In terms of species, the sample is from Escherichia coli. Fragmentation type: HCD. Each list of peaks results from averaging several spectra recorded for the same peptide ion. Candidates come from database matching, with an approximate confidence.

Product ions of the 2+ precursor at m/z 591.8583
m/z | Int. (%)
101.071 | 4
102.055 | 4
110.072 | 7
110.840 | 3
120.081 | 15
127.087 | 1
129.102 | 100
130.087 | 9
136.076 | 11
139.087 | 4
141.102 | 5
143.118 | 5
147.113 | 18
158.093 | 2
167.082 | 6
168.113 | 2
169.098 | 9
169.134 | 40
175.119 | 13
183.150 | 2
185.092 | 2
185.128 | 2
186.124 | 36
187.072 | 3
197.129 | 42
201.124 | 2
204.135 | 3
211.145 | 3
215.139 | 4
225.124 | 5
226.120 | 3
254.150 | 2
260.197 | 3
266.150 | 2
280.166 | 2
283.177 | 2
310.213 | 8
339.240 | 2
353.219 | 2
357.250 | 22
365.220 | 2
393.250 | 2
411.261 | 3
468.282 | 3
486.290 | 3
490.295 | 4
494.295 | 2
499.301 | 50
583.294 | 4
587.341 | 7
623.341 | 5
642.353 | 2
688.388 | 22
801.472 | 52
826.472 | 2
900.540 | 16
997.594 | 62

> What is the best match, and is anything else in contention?
GKPVLTTEPLK
Conf.: high

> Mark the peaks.
imm. E 102.055, y1-H2O 129.102, y1-NH3 130.087, y1 147.113, b2-H2O 168.113, b2-NH3 169.098, int PV-CO 169.134, int PL-CO 183.150, b2 186.124, int PV 197.129, int PL 211.145, int LT 215.139, y2 260.197, b3-NH3 266.150, b3 283.177, int PVL 310.213, y3-H2O 339.240, y3 357.250, b4-NH3 365.220, int PVLT 411.261, y4-H2O 468.282, y4 486.290, y9-H2O^2+ 490.295, y9^2+ 499.301, y5 587.341, y6 688.388, y7 801.472, b8 826.472, y8 900.540, y9 997.594

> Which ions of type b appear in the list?
b2, b3 and b8.

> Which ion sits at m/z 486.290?
The ion y4 accounts for m/z 486.290: the last 4 residues (EPLK), charge 1+.

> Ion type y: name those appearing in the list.
y1, y2, y3, y4, y5, y6, y7, y8 and y9.